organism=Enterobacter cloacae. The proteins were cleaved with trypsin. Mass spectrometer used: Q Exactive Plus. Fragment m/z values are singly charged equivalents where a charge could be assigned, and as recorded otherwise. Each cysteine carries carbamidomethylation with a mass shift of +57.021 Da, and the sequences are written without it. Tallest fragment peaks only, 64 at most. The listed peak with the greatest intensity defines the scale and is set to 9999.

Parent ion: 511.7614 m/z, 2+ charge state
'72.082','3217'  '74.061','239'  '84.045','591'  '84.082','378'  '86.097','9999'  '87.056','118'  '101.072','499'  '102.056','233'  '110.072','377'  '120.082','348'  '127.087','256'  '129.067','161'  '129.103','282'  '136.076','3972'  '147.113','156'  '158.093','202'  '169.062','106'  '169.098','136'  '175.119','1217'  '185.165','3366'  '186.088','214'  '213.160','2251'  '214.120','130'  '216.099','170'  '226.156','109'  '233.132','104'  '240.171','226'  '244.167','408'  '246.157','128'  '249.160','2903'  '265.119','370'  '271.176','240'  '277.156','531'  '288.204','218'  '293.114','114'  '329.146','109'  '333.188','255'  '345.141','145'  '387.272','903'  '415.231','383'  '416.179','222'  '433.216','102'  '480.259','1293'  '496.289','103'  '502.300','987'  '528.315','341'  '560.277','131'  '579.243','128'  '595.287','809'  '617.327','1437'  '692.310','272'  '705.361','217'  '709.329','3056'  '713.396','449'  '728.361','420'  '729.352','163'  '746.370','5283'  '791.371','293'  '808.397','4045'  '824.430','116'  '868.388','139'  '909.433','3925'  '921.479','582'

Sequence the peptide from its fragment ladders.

Precursor (2+) at m/z 511.7614: neutral mass 1021.508 Da.

y ladder (C-terminus first), start = water + proton (19.018):
y1 175.119: +156.101 = R
y2 288.204: +113.085 = L/I
y3 387.272: +99.068 = V
y4 502.300: +115.028 = D
y5 617.327: +115.027 = D
y6 746.370: +129.043 = E
y7 909.433: +163.063 = Y
Remainder from the last y ion to MH+: 113.08 = L/I

The spectrum is assigned to IYEDDVLR, calculated mass 1021.508 Da. The ladders do not distinguish L from I.

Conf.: 0.99
Fragment matches: {"L/I immonium": 86.097, "y6": 746.370, "Y immonium": 136.076, "y7": 909.433, "internal VL-CO": 185.165, "V immonium": 72.082, "a2": 249.160, "internal VL": 213.160, "y5": 617.327, "y1": 175.119, "y4": 502.300, "y3": 387.272, "E-H2O immonium": 84.045, "b2": 277.156, "y6-H2O": 728.361, "internal YE-CO": 265.119, "y2-NH3": 271.176, "E immonium": 102.056, "y2": 288.204, "y1-NH3": 158.093, "internal YE": 293.114}